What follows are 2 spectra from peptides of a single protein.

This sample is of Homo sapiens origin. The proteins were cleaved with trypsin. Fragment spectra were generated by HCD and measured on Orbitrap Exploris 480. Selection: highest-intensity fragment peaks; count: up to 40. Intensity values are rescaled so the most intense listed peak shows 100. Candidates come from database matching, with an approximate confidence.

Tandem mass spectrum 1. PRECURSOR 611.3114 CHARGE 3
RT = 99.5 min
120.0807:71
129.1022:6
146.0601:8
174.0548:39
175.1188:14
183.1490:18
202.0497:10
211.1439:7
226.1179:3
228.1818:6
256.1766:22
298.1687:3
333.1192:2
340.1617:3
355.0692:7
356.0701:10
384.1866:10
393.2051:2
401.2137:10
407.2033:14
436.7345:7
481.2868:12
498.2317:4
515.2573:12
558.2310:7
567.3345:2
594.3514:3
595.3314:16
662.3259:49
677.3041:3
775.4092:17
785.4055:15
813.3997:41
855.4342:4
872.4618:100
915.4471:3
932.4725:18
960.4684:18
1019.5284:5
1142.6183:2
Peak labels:
* 175.1188 = y1
* 401.2137 = y3
* 515.2573 = y4
* 662.3259 = y5
* 775.4092 = y6
* 872.4618 = y7
* 436.7345 = y7(2+)
* 1019.5284 = y8
* 256.1766 = b2
* 481.2868 = b4
* 595.3314 = b5
* 298.1687 = b5(2+)
* 813.3997 = b6
* 407.2033 = b6(2+)
* 960.4684 = b7
* 384.1866 = y3-NH3
* 498.2317 = y4-NH3
* 855.4342 = y7-NH3
* 120.0807 = b2-NH3(2+)
* 228.1818 = a2
* 567.3345 = a5
* 785.4055 = a6
* 932.4725 = a7
* 183.1490 = internal PI-CO
* 211.1439 = internal PI
* 226.1179 = internal PQ
* 333.1192 = internal NW[Dioxidation]
* 340.1617 = internal PQN
* 558.2310 = internal PQNW[Dioxidation]
Proposed peptides: {"RVPQNW[Dioxidation]FPIFNPER": "90%"}

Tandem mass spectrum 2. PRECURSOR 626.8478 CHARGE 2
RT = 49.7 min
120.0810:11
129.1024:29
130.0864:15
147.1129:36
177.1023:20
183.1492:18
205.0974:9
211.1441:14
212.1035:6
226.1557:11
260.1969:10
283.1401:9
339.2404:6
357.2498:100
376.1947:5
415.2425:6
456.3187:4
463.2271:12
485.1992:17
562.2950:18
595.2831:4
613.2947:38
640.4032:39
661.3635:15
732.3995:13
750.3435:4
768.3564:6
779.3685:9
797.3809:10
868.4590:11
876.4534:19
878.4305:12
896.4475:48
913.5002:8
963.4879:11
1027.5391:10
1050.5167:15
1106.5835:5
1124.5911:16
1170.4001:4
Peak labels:
* 147.1129 = y1
* 260.1969 = y2
* 357.2498 = y3
* 456.3187 = y4
* 640.4032 = y6
* 913.5002 = y9
* 1027.5391 = y10
* 1124.5911 = y11
* 226.1557 = b2
* 613.2947 = b6
* 797.3809 = b8
* 896.4475 = b9
* 1106.5835 = b11
* 129.1024 = y1-H2O
* 130.0864 = y1-NH3
* 339.2404 = y3-H2O
* 595.2831 = b6-H2O
* 779.3685 = b8-H2O
* 878.4305 = b9-H2O
* 868.4590 = a9
* 183.1492 = internal PL-CO
* 211.1441 = internal PL
* 212.1035 = internal PN
* 283.1401 = internal PNA
* 485.1992 = internal PNASD
Proposed peptides: {"KPNASDPSVPLK": "99%"}

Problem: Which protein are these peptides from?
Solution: Mitochondrial genome maintenance exonuclease 1 (MGME1, Q9BQP7).

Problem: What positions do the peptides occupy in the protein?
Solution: RVPQNWFPIFNPER (95-108), KPNASDPSVPLK (111-122).

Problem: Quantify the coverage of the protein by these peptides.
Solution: They cover 26 of 344 residues (8%).